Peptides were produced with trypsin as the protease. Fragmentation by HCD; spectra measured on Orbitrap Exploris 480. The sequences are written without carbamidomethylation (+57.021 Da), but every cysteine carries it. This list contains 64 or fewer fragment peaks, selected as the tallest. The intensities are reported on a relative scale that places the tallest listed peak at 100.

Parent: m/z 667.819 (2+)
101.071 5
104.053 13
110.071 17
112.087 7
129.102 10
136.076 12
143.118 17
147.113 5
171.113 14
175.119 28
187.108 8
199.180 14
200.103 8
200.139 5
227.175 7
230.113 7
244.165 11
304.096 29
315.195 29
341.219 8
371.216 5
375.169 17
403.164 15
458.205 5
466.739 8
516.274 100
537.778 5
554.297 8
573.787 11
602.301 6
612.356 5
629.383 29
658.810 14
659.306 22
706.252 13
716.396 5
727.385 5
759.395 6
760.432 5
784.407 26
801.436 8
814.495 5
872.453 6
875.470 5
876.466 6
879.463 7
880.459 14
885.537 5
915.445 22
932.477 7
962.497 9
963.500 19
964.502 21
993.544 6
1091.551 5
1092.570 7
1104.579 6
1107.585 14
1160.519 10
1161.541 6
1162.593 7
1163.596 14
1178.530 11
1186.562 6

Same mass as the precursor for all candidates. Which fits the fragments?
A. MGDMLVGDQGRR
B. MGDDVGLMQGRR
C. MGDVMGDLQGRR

Final answer: C, MGDVMGDLQGRR. Matches (b and y ions) = 6 for A, 7 for B and 12 for C.

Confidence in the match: 0.99
Labelled peaks: 101.071 immonium Q | 104.053 immonium M | 112.087 immonium R-NH3 | 175.119 y1 | 304.096 b3 | 371.216 y3-NH3 | 375.169 a4 | 403.164 b4 | 466.739 y8++ | 516.274 y9++ | 573.787 y10++ | 602.301 y11++ | 612.356 y5-NH3 | 629.383 y5 | 658.810 parent-H2O++ | 659.306 parent-NH3++ | 706.252 b7 | 727.385 y6-NH3 | 784.407 y7-NH3 | 801.436 y7 | 915.445 y8-NH3 | 932.477 y8 | 1160.519 b11 | 1186.562 y11-NH3